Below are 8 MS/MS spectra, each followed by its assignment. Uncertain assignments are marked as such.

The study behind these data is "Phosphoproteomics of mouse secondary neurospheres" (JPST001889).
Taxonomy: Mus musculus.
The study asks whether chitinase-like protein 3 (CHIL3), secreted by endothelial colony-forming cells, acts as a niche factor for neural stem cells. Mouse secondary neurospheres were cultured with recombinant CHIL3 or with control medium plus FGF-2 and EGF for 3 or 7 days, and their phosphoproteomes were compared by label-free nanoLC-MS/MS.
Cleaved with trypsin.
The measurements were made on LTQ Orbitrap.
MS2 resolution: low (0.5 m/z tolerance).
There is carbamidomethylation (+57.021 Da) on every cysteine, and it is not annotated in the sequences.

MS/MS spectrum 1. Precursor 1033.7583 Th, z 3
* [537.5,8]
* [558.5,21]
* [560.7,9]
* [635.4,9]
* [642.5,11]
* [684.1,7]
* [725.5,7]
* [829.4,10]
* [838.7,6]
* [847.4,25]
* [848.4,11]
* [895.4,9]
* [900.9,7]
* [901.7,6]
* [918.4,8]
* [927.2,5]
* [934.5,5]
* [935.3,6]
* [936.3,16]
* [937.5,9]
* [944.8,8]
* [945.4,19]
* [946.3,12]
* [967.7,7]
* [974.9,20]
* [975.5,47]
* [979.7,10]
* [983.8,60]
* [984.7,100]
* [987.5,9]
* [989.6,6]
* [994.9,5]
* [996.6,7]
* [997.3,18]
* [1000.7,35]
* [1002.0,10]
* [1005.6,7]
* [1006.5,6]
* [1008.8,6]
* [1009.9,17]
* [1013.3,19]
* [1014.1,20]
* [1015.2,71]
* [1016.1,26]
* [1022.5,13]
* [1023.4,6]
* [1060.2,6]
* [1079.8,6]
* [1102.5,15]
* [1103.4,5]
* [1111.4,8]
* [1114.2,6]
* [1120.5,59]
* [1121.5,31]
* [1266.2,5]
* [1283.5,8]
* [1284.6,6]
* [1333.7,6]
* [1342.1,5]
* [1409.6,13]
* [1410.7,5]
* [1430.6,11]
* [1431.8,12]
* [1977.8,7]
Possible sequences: {"TISIDENMEPS[Phospho]PTGDFYPSPNS[Phospho]PAAGSR picked at isotope +2": "leaning"}
Fragment assignments: 984.7 (y18++); 1015.2 (b9-H2O); 1120.5 (y11); 975.5 (y18-H2O++); 1000.7 (p-H3PO4+++); 1121.5 (y11 isotope); 1016.1 (b9-H2O isotope); 558.5 (y6); 936.3 (y9); 1102.5 (y11-H2O or a10); 1409.6 (b26-H2O++); 1022.5 (y11-H3PO4); 1431.8 (y13 isotope); 1430.6 (y13); 642.5 (y12++); 937.5 (y9 isotope); 560.7 (y11++); 918.4 (y9-H2O); 1283.5 (y12); 900.9 (y17++); 1977.8 (b17); 725.5 (y7); 935.3 (y18-H3PO4++); 1114.2 (y21-H3PO4++); 1342.1 (y24++)

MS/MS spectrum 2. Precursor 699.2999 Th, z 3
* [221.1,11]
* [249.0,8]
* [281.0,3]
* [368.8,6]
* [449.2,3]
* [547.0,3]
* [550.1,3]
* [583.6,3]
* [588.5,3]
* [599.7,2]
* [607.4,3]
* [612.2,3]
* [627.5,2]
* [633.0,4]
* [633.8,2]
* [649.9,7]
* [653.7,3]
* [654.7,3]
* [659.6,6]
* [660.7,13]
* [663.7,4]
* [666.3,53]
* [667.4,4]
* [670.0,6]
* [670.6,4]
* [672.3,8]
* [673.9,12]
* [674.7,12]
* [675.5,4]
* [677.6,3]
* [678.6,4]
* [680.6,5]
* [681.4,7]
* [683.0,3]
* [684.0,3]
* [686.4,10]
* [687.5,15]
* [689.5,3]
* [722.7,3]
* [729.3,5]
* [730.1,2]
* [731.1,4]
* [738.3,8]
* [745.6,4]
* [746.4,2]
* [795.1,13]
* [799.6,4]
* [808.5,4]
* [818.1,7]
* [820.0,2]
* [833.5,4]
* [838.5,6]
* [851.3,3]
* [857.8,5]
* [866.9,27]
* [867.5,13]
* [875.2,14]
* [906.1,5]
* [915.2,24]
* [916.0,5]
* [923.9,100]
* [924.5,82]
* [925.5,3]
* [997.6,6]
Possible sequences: {"TFNGSIELCRADS[Phospho]DSSQK picked at isotope +1": "leaning", "TFNGSIELCRADSDS[Phospho]SQK picked at isotope +1": "doubtful", "TFNGSIELCRADSDSS[Phospho]QK picked at isotope +1": "doubtful"}
Protein: Rho guanine nucleotide exchange factor 2 (Arhgef2, Q60875)
Protein positions: 706-723
Fragment assignments (best match): 923.9 (y16++); 666.3 (p-H3PO4+++); 866.9 (y15++); 915.2 (y16-H2O++ or y16-NH3++); 875.2 (y16-H3PO4++); 795.1 (y13++); 867.5 (b15++); 673.9 (y11++ or b12-H2O++); 221.1 (a2); 249.0 (b2); 738.3 (y12++); 838.5 (y14++); 449.2 (y4)

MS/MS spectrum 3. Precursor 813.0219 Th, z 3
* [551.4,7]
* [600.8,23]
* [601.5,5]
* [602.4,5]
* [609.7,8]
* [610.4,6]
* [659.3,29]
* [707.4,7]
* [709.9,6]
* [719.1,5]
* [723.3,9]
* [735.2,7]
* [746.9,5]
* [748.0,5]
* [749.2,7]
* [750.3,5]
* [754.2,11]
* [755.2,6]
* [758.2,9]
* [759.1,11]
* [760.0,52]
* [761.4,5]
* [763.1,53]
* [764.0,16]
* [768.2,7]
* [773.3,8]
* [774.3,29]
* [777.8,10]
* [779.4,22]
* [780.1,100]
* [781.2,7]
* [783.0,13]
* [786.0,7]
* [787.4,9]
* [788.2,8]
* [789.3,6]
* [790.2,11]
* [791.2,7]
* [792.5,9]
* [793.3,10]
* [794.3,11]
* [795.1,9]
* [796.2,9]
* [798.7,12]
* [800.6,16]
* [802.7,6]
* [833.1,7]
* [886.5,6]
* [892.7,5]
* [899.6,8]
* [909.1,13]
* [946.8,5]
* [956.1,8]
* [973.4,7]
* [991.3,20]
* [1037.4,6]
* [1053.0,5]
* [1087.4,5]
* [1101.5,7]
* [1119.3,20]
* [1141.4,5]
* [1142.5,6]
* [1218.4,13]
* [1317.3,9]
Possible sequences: {"QLSSS[Phospho]QGSYTVVQPTDDSLEQS picked at isotope +1": "doubtful", "QLSS[Phospho]SQGSYTVVQPTDDSLEQS picked at isotope +1": "doubtful", "QLS[Phospho]SSQGSYTVVQPTDDSLEQS picked at isotope +1": "doubtful", "QLSSSQGSY[Phospho]TVVQPTDDSLEQS picked at isotope +1": "doubtful"}
Fragment assignments (best match): 780.1 (p-H3PO4+++); 763.1 (b14-H2O++); 659.3 (b12++); 600.8 (b11-H2O++ or y11-H2O++); 991.3 (y9); 1119.3 (y10 or b10); 1218.4 (y11 or b11); 793.3 (y7); 723.3 (b13++ or b14-H3PO4++); 773.3 (b15-H3PO4++); 973.4 (y9-H2O); 768.2 (b7); 1037.4 (b19++); 610.4 (b12-H3PO4++); 1053.0 (b20-H3PO4++)

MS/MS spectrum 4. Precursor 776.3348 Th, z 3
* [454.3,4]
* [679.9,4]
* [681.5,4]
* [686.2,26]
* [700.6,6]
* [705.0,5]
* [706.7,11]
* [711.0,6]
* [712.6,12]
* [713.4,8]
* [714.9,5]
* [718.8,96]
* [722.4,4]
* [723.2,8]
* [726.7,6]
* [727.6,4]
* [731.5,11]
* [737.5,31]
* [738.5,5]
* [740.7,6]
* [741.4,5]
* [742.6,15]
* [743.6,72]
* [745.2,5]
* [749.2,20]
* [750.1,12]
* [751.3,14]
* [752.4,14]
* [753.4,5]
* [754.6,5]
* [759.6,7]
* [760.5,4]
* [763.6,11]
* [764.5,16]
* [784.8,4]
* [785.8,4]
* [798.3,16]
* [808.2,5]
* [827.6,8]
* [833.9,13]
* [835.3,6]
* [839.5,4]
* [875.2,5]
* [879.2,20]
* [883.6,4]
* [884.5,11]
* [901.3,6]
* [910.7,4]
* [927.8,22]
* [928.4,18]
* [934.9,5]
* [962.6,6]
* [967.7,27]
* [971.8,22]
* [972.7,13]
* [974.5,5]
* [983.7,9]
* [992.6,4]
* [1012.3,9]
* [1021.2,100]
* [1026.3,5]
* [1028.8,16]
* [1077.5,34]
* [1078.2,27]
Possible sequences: {"TALGESTAS[Phospho]LDS[Phospho]TTRDEGVQK picked at isotope +1": "tentative", "TALGESTAS[Phospho]LDSTT[Phospho]RDEGVQK picked at isotope +1": "doubtful", "TALGESTAS[Phospho]LDST[Phospho]TRDEGVQK picked at isotope +1": "doubtful", "TALGESTASLDS[Phospho]TT[Phospho]RDEGVQK picked at isotope +1": "doubtful"}
Protein: Cadherin EGF LAG seven-pass G-type receptor 1 (Celsr1, O35161)
Protein positions: 2768-2788
Fragment assignments (best match): 1021.2 (y18++); 718.8 (y19+++); 743.6 (p-H3PO4+++); 1077.5 (y19++); 927.8 (y16++ or b18-H3PO4++); 798.3 (y13++); 742.6 (y20+++); 833.9 (y14++); 731.5 (b8); 714.9 (y12++); 784.8 (y14-H3PO4++); 992.6 (y17++); 454.3 (b5-H2O)

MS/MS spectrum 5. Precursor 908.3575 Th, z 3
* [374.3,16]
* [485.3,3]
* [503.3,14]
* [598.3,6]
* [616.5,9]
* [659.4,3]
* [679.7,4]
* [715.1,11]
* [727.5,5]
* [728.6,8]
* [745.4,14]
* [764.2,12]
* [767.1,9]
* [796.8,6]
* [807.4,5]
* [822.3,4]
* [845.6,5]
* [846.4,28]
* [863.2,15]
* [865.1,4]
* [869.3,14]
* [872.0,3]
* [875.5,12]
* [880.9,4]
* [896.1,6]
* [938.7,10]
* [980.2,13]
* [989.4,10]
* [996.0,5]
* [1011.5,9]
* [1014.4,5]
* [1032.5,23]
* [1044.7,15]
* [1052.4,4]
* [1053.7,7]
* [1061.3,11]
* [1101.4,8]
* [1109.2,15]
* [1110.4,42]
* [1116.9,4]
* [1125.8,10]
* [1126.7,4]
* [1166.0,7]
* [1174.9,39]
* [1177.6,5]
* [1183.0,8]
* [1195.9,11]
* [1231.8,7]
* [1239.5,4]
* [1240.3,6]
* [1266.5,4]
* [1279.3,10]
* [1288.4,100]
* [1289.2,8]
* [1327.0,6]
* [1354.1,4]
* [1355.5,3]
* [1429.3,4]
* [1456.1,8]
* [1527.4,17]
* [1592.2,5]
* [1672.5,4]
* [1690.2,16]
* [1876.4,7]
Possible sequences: {"SS[Phospho]SQDS[Phospho]LDESMEAYWTELENIK picked at isotope +1": "doubtful", "SS[Phospho]S[Phospho]QDSLDESMEAYWTELENIK picked at isotope +1": "doubtful", "SSS[Phospho]QDS[Phospho]LDESMEAYWTELENIK picked at isotope +1": "doubtful", "S[Phospho]SS[Phospho]QDSLDESMEAYWTELENIK picked at isotope +1": "doubtful"}
Protein: Rho GTPase-activating protein 18 (Arhgap18, Q8K0Q5)
Protein positions: 63-84
Fragment assignments (best match): 1288.4 (b21++); 1110.4 (b18++); 1174.9 (b19++); 846.4 (y7); 1032.5 (y8); 1527.4 (b13); 374.3 (y3); 1109.2 (b9); 863.2 (y14-H2O++ or y14-NH3++); 1044.7 (b17-H2O++); 503.3 (y4); 745.4 (y6); 980.2 (b8); 764.2 (b13++ or y12++); 875.5 (p-H3PO4+++); 715.1 (b13-H3PO4++); 1061.3 (b18-H3PO4++); 1125.8 (b19-H3PO4++); 938.7 (b15++); 989.4 (b16++); 1279.3 (b21-H2O++); 616.5 (y5); 767.1 (b7-H3PO4); 1011.5 (b9-H3PO4); 1183.0 (b20-H3PO4++); 1101.4 (b18-H2O++); 1166.0 (b19-H2O++); 1876.4 (b15); 796.8 (b14-H3PO4++); 1014.4 (y8-H2O); 1177.6 (y9-H2O); 727.5 (y6-H2O); 807.4 (y13++); 1239.5 (b21-H3PO4++); 1672.5 (b14-H2O); 865.1 (b7); 1266.5 (y10); 679.7 (b12-H3PO4++); 872.0 (y14++); 485.3 (y4-H2O)

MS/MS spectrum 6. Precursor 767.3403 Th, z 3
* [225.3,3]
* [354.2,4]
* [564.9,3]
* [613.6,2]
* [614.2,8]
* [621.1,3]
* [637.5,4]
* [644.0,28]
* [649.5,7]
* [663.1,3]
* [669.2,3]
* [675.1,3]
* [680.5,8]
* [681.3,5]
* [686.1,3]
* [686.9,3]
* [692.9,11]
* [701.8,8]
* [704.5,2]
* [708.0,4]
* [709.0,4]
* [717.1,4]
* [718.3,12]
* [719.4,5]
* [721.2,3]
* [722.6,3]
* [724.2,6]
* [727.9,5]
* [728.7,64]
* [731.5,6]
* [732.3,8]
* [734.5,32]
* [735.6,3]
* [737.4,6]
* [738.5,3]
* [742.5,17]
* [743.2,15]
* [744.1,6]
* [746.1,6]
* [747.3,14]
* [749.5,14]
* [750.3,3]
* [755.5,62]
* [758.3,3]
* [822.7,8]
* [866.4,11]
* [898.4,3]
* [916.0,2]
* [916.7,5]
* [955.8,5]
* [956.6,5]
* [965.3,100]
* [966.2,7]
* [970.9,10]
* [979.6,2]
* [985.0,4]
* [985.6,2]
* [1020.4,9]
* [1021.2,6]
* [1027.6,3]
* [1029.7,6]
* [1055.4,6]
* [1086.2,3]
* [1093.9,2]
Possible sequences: {"QNQPTSCVSAPASSETSRS[Phospho]PK picked at isotope +1": "tentative", "QNQPTSCVSAPASSETS[Phospho]RSPK picked at isotope +1": "doubtful", "QNQPTSCVSAPAS[Phospho]SETSRSPK picked at isotope +1": "doubtful", "QNQPTSCVSAPASS[Phospho]ETSRSPK picked at isotope +1": "doubtful"}
Protein: E3 SUMO-protein ligase RanBP2 (Ranbp2, Q9ERU9)
Protein positions: 1587-1607
Fragment assignments (best match): 965.3 (y18++); 755.5 (y6); 734.5 (p-H3PO4+++); 644.0 (y13-H3PO4++ or y18+++); 742.5 (y14++); 692.9 (y13++); 866.4 (y7-H2O or y16++); 614.2 (y11++); 649.5 (y12++); 737.4 (y6-H2O); 1086.2 (y20++); 564.9 (y11-H3PO4++); 738.5 (y6-H2O isotope); 916.0 (y18-H3PO4++); 979.6 (b19-H3PO4++)

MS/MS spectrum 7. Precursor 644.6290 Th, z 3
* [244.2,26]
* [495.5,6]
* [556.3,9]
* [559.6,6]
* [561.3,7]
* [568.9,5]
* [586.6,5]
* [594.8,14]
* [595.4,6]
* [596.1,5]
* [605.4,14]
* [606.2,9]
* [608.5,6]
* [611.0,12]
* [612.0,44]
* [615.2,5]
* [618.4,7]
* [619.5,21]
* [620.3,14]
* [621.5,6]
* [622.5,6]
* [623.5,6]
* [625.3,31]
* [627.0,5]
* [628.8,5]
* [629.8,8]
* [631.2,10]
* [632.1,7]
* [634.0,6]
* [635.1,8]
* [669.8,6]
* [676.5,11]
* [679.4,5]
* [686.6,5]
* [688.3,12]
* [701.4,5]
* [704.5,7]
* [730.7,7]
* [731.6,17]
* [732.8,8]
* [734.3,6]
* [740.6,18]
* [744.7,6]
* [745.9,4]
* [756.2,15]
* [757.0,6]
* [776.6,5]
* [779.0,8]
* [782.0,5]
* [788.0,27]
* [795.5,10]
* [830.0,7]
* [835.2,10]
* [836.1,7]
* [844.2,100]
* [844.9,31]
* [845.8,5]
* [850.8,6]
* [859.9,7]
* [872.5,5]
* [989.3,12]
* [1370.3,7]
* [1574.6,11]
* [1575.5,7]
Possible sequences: {"IVETINSDS[Phospho]DSEFGIPK picked at isotope +1": "tentative", "IVETINSDSDS[Phospho]EFGIPK picked at isotope +1": "tentative"}
Protein: DNA topoisomerase 2-beta (Top2b, Q64511)
Protein positions: 1503-1519
Fragment assignments (best match): 844.2 (b15++ or b16-H3PO4++); 612.0 (p-H3PO4+++); 788.0 (b14++); 244.2 (y2); 688.3 (y12++); 1574.6 (b14); 795.5 (y14++ or b15-H3PO4++); 631.2 (y11++); 556.3 (b5); 779.0 (b14-H2O++); 561.3 (y5); 1575.5 (b14 isotope); 859.9 (y15++); 850.8 (y15-H2O++); 744.7 (y13++); 568.9 (b10-H2O++); 679.4 (y12-H2O++); 872.5 (b8)

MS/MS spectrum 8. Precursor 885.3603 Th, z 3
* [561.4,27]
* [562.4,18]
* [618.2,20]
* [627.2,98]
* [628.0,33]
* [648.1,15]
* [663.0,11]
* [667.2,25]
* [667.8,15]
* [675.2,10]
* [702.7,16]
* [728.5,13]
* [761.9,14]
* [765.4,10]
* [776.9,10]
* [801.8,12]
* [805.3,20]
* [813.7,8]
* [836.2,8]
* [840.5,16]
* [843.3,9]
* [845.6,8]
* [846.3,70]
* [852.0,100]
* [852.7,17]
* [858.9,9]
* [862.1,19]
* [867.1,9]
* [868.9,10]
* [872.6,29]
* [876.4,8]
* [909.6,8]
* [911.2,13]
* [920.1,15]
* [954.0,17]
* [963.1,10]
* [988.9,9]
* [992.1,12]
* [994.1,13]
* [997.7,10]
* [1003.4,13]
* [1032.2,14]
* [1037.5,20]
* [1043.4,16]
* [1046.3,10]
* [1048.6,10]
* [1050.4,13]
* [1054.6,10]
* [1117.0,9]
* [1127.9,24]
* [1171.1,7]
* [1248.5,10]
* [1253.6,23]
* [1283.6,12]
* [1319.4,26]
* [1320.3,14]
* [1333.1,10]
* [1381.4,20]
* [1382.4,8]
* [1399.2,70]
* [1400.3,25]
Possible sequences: {"YAYFNGCSS[Phospho]PTAPLS[Phospho]PMSPPGYK picked at isotope +2": "tentative", "YAYFNGCSSPTAPLS[Phospho]PMS[Phospho]PPGYK picked at isotope +2": "doubtful", "YAYFNGCSS[Phospho]PTAPLSPMS[Phospho]PPGYK picked at isotope +2": "doubtful"}
Protein: Gap junction alpha-1 protein (Gja1, P23242)
Protein positions: 265-287
Fragment assignments (best match): 852.0 (p-H3PO4+++); 627.2 (y11++); 1399.2 (b12); 561.4 (y5); 1400.3 (b12 isotope); 1127.9 (y20++); 1253.6 (y11 or b22++); 805.3 (b14++); 1037.5 (b18-H2O++); 954.0 (b17-H3PO4++); 1043.4 (y9); 648.1 (y6); 761.9 (y14++); 663.0 (y12++); 1054.6 (y19++); 997.7 (y18++ or b18-H3PO4++); 845.6 (y15++)